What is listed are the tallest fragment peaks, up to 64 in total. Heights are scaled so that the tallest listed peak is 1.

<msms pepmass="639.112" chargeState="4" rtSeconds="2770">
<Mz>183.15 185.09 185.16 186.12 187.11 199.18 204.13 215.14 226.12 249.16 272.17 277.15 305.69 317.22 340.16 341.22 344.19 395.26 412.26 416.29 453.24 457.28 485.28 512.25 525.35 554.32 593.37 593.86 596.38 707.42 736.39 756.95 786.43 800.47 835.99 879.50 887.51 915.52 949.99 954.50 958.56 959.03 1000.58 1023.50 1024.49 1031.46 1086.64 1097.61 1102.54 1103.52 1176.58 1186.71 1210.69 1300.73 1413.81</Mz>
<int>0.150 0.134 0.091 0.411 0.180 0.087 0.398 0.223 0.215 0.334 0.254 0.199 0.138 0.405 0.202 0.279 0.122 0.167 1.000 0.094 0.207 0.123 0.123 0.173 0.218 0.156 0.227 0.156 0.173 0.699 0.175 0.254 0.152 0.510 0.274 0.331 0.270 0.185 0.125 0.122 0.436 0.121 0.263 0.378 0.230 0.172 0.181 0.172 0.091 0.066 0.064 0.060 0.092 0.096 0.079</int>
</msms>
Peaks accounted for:
y2 +GK: 204.13
y3 +L: 317.22
y4 +V: 416.29
y8: 887.51
y9 +A: 958.56
y10 +K: 1086.64
y12 +DV: 1300.73
y13 +L: 1413.81
y13²⁺: 707.42
y14²⁺ +V: 756.95
y15²⁺ +S: 800.47
y16²⁺ +A: 835.99
y17²⁺ +S: 879.50
b2 +GK: 186.12
b10: 954.50
y2-NH3: 187.11
b11-NH3: 1024.49
int. PQ: 226.12
int. PQN: 340.16
int. PQNL: 453.24
Best hit: GKPQNLSASASVLDVKAKDEVVLGK
Probability: 0.99
Alternatives: n/a
Modified residues: none; Bond coverage: 13 of 24; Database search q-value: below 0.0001; Protein match: Sal-like protein 4 (Sall4, Q8BX22); Neutral mass: 2552.419 Da

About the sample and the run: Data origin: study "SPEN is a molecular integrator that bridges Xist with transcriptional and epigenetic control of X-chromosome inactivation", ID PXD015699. The sample comes from Mus musculus. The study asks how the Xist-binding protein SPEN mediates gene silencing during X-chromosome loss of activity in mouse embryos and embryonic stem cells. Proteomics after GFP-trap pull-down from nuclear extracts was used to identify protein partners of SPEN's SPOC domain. Experimental condition: material: nuclear extract; extract: GFP-trap immunoprecipitate. Digested with trypsin. Note that the data were acquired on Q Exactive HF-X with HCD fragmentation.